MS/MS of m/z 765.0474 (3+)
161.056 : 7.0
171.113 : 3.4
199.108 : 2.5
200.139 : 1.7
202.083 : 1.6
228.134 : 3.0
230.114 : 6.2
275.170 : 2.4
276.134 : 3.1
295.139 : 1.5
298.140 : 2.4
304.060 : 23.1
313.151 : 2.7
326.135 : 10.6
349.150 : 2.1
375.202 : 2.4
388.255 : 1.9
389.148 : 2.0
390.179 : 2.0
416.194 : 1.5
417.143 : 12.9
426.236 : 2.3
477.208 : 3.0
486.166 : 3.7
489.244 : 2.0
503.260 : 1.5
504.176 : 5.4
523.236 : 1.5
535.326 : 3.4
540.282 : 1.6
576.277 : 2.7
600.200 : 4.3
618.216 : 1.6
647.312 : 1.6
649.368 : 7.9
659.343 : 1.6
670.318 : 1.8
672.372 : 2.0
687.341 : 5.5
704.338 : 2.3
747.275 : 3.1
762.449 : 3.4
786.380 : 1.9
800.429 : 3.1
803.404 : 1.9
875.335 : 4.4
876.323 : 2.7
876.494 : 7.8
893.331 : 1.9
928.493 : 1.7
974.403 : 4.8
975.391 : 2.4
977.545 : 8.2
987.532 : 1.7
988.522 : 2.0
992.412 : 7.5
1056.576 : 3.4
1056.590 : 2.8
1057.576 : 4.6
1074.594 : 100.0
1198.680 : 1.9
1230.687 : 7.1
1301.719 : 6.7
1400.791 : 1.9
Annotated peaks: y2 +QK 275.17, y3 +L 388.26, y4 +F 535.33, y5 +N 649.37, y6 +I 762.45, y7 +N 876.49, y8 +T 977.55, y9 +P 1074.59, y11 +GV 1230.69, y12 +A 1301.72, y13 +V 1400.79, b2 +[Formyl]-DC[Carbamidomethyl] 304.06, b3 +L 417.14, b4 +S 504.18, b5 +N 618.22, b8 +FQV 992.41, y9-H2O 1056.59, y9-NH3 1057.58, b4-H2O 486.17, b6-H2O 747.28, b7-H2O 875.34, b7-NH3 876.32, b8-H2O 974.40, b8-NH3 975.39, a3 389.15, int. VA 171.11, int. PT 199.11, int. QV-CO 200.14, int. SN 202.08, int. QV 228.13, int. FQ 276.13, int. PTN-H2O 295.14, int. PTN 313.15, int. SNF 349.15, int. FQV 375.20, int. NFQ 390.18, int. PTNI 426.24, int. SNFQ 477.21, int. NFQV 489.24, int. NFLQ 503.26, int. PTNINF 687.34
Ranked matches:
  [Formyl]-DC[Carbamidomethyl]LSNFQVAGVPTNINFLQK (strong)
Modifications: formylation on the N-terminus and carbamidomethylation on C2; Formula: C101H157N27O32S; Theoretical neutral mass: 2292.1209 Da; Intensity explained: 80%; Cleavages seen: 15 of 19; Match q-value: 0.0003; Neutral mass: 2292.120 Da; Order not fixed by the main ion series: D1-C2, F6-Q7, G10-V11, Q19-K20

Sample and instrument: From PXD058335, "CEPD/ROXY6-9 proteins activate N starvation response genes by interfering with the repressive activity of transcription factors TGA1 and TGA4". The sample comes from Arabidopsis thaliana. Recorded for this sample: strain: Col-0; material: root; treatment: biotin 150 µM, 1 h; extract: streptavidin pull-down of biotinylated proteins. Digest: trypsin. MS instrument: Q Exactive HF. Fragment peaks have been charge-reduced to 1+ wherever their charge could be determined.